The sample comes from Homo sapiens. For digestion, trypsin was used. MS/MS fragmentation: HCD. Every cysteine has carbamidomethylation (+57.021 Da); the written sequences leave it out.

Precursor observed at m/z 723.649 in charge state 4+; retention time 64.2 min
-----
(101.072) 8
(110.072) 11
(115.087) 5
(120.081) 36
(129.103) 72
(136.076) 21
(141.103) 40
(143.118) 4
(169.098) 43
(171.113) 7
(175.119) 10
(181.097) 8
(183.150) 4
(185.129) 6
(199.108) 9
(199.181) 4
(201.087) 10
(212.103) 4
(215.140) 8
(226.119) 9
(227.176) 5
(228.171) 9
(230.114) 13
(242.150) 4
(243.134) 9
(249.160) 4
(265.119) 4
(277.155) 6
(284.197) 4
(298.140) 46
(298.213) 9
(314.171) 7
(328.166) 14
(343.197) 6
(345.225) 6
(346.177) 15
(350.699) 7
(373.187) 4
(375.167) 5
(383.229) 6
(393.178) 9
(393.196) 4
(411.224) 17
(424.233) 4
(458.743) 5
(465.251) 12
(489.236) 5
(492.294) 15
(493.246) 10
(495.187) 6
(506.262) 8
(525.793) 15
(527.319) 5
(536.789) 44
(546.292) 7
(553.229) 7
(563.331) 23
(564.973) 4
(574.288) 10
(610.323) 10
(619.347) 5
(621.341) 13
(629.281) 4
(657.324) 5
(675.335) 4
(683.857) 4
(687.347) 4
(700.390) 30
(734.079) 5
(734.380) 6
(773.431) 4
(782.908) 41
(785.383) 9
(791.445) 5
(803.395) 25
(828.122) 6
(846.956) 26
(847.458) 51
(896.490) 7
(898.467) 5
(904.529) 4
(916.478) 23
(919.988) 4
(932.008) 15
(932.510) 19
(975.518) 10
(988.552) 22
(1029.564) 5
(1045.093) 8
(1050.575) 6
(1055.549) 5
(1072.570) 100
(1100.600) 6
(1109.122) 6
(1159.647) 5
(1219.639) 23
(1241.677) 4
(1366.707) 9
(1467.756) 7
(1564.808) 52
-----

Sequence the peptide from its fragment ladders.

A precursor at m/z 723.649 with charge 4+ means a neutral mass of 2890.567 Da.

y fragments, read from the C-terminus, starting with one water and one proton (19.018):
y1 175.119: +156.101 = R
y3 345.225: +170.106 = a mass that would fit A + V, or G + L/I
y4 492.294: +147.069 = F
y5 563.331: +71.037 = A
y6 700.390: +137.059 = H
y7 847.458: +147.068 = F
y8 975.518: +128.060 = Q
y9 1072.570: +97.052 = P
y10 1219.639: +147.069 = F
y11 1366.707: +147.068 = F
y12 1467.756: +101.049 = T
y13 1564.808: +97.052 = P
MH+ minus the last y ion: 1326.77 = a stretch of undetermined residues

The b ions, taken from the N-terminus, build up from a proton (1.007):
b2 169.098: +168.091 = a mass that would fit A + P
b3 298.140: +129.042 = E
b4 411.224: +113.084 = L/I
b5 574.288: +163.064 = Y
b6 675.335: +101.047 = T
b7 803.395: +128.060 = Q
b8 916.478: +113.083 = L/I
b9 1029.564: +113.086 = L/I
b10 1100.600: +71.036 = A

Between the cleavages of b 1100.600 and y 1564.808, by the precursor mass: 227.17 = a mass that would fit K + V

Putting the steps together: <gap 168.091>ELYTQLLA<gap 227.17>PTFFPQFHAF<gap 170.106>R. This is not a full sequence. Any L could be I.

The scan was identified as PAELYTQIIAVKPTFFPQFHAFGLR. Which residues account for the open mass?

168.091 = PA (calculated 168.090)
227.17 = VK (calculated 227.163)
170.106 = GL (calculated 170.106)
Calculated mass 2890.553 Da; observed 2890.567 Da.

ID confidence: very strong
Peak annotations: 101.072 is immonium Q, 110.072 is immonium H, 120.081 is immonium F, 136.076 is immonium Y, 141.103 is a2, 143.118 is int AV-CO, 169.098 is b2, 171.113 is int AV, 175.119 is y1, 181.097 is int PT-H2O, 185.129 is int IA, 199.108 is int PT, 199.181 is int II-CO, 201.087 is int AE, 212.103 is int TQ-H2O, 215.140 is int EL-CO, 226.119 is int PQ, 227.176 is int II, 228.171 is int VK, 230.114 is int TQ, 242.150 is int QI, 243.134 is int EL, 249.160 is int LY-CO, 265.119 is int YT, 277.155 is int LY, 284.197 is int IAV, 298.140 is b3, 298.213 is int IIA, 314.171 is int AEL, 328.166 is int PTF-H2O, 343.197 is int TQI, 345.225 is y3, 346.177 is int PTF, 350.699 is y6++, 373.187 is int FPQ, 375.167 is int YTQ-H2O, 383.229 is a4, 393.178 is int YTQ, 411.224 is b4, 424.233 is y7++, 492.294 is y4, 493.246 is int PTFF, 506.262 is int LYTQ, 536.789 is y9++, 546.292 is a5, 563.331 is y5, 564.973 is y14+++, 574.288 is b5, 610.323 is y10++, 657.324 is b6-H2O, 675.335 is b6, 683.857 is y11++, 700.390 is y6, 734.380 is y12++, 773.431 is y20+++, 782.908 is y13++, 785.383 is b7-H2O, 803.395 is b7, 846.956 is y14++, 847.458 is y7, 896.490 is y15++, 898.467 is b8-H2O, 916.478 is b8, 932.008 is y16++, 932.510 is y16++ isotope, 975.518 is y8, 988.552 is y17++, 1029.564 is b9, 1045.093 is y18++, 1055.549 is y9-NH3, 1072.570 is y9, 1100.600 is b10, 1109.122 is y19++, 1159.647 is y20++, 1219.639 is y10, 1366.707 is y11, 1467.756 is y12, 1564.808 is y13